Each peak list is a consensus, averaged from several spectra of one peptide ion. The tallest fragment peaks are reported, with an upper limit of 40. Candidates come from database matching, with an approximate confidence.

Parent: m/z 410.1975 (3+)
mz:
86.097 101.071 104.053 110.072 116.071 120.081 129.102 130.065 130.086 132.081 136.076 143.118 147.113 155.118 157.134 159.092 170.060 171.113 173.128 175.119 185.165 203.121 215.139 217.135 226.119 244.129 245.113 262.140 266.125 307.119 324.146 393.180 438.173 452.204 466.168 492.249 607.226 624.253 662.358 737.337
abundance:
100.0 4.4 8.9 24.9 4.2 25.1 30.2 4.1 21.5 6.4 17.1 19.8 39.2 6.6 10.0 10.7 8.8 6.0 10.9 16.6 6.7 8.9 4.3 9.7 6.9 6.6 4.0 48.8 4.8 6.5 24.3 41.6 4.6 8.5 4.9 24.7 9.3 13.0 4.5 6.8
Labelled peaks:
  147.113 y1
  262.140 y2
  393.180 y3
  492.249 y4
  662.358 y6
  324.146 b2
  452.204 b3
  624.253 b5
  737.337 b6
  129.102 y1-18
  130.086 y1-17
  244.129 y2-18
  245.113 y2-17
  607.226 b5-17
  143.118 int(GL-28)
  171.113 int(GL)
  266.125 int(HQ)
  438.173 int(HQDG)
  86.097 L/I immonium
  101.071 Q immonium
  104.053 M immonium
  110.072 H immonium
  159.092 W immonium
Putative peptide: WHQDGLVMDK
Estimated confidence: high, 99%
Alternatives: none
Modifications: none; Calculated mass: 1227.5706 Da; Share of listed intensity explained: 75%; Cleavages seen: 8 of 9; Residues the ladder does not order: W1-H2

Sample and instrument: Derived from Escherichia coli. The technique used to fragment the peptides was HCD.